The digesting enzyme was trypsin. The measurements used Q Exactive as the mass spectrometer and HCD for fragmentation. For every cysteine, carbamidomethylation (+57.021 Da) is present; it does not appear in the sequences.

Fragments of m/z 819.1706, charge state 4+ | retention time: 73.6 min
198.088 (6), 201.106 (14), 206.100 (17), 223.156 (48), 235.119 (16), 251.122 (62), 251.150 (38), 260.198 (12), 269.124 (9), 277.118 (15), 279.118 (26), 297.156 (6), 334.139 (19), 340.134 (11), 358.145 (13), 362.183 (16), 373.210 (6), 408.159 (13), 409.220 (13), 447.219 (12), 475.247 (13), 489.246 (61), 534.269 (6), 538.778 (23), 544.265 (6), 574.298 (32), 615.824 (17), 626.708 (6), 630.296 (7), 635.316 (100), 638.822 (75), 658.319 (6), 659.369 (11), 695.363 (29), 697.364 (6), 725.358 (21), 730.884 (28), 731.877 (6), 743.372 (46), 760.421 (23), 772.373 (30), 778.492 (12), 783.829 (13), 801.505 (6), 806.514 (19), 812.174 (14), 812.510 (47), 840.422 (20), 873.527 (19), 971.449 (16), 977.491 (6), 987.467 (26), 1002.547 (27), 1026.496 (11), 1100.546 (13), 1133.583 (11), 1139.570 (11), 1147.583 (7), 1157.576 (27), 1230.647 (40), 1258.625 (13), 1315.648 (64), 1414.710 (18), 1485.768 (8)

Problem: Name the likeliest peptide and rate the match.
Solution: {"HIEYSLPHVAELALGGTAVGTGLNTHPEYAR": "secure"}

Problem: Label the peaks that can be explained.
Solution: [(409.220, "y3"), (635.316, "y5"), (772.373, "y6"), (987.467, "y8"), (1100.546, "y9"), (1157.576, "y10"), (1258.625, "y11"), (1315.648, "y12"), (658.319, "y12++"), (1414.710, "y13"), (1485.768, "y14"), (251.150, "b2"), (630.296, "b5"), (743.372, "b6"), (840.422, "b7"), (977.491, "b8"), (489.246, "b8++"), (538.778, "b9++"), (1147.583, "b10"), (574.298, "b10++"), (638.822, "b11++"), (695.363, "b12++"), (730.884, "b13++"), (1139.570, "y10-H2O"), (362.183, "b3-H2O"), (725.358, "b6-H2O"), (223.156, "a2"), (235.119, "internal PH"), (534.269, "internal PHVAE")]

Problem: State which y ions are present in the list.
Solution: y3, y5, y6, y8, y9, y10, y11, y12, y13 and y14.

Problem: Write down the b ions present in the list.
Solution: b2, b5, b6, b7, b8, b9, b10, b11, b12 and b13.

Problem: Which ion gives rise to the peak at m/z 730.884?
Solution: The ion b13++ accounts for m/z 730.884: the first 13 residues (HIEYSLPHVAELA), charge 2+.